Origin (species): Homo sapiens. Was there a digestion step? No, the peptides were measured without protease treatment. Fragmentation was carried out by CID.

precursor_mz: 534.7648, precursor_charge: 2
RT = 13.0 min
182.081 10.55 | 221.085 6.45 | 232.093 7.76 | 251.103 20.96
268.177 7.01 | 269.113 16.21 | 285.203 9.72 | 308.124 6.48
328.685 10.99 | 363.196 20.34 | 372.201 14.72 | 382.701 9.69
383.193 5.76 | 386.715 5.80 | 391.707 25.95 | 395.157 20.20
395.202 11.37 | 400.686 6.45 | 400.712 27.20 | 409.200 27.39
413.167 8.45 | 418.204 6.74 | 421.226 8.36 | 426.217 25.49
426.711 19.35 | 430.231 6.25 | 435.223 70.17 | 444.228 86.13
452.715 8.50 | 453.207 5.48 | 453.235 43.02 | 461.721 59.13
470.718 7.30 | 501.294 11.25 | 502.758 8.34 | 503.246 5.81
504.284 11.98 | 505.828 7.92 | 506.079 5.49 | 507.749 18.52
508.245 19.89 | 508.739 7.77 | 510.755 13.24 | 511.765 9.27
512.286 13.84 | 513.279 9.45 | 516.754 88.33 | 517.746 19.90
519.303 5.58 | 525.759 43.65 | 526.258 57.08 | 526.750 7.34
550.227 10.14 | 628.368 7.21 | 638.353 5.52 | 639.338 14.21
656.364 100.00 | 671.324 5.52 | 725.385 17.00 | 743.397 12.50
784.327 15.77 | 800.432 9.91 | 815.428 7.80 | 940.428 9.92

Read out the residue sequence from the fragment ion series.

Taking the precursor at m/z 534.7648 with its charge of 2+, we get a neutral mass of 1067.515 Da.

We read the y series from the C-terminus, starting from water plus a proton (19.018):
y1 182.081: +163.063 = Y
y2 269.113: +87.032 = S
y4 413.167: +144.054 = maybe G + S; order not shown
y5 550.227: +137.060 = H
y7 784.327: +234.100 = maybe A + Y, or F + S, or H + P; order not shown
y8 940.428: +156.101 = R
From the last y ion up to MH+: 128.09 = K

In the b series, reading runs from the N-terminus and begins at a proton (1.007):
b2 285.203: +284.196 = maybe K + R; order not shown
b4 519.303: +234.100 = maybe A + Y, or F + S, or H + P; order not shown
b5 656.364: +137.061 = H
b6 743.397: +87.033 = S
Delta mass, final b ion to full peptide (MH+ minus water): 307.11 = an unassigned stretch

Joining the ladders at b 743.397 and y 269.113: 57.02 = G

What the steps support is KR<234.100>HSGSY; they leave the rest open.

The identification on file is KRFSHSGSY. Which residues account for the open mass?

234.100: FS, 234.100 by calculation
The peptide's calculated mass is 1067.515 Da.

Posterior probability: 0.99
Fragment annotation:
182.081: y1
269.113: y2
413.167: y4
550.227: y5
784.327: y7
940.428: y8
470.718: y8(2+)
285.203: b2
519.303: b4
656.364: b5
328.685: b5(2+)
743.397: b6
372.201: b6(2+)
400.712: b7(2+)
444.228: b8(2+)
251.103: y2-H2O
308.124: y3-H2O
395.157: y4-H2O
268.177: b2-NH3
501.294: b4-H2O
638.353: b5-H2O
639.338: b5-NH3
725.385: b6-H2O
363.196: b6-H2O(2+)
391.707: b7-H2O(2+)
435.223: b8-H2O(2+)
628.368: a5
525.759: prec-H2O(2+)
232.093: internal-SGS
526.258: prec-H2O(2+)+i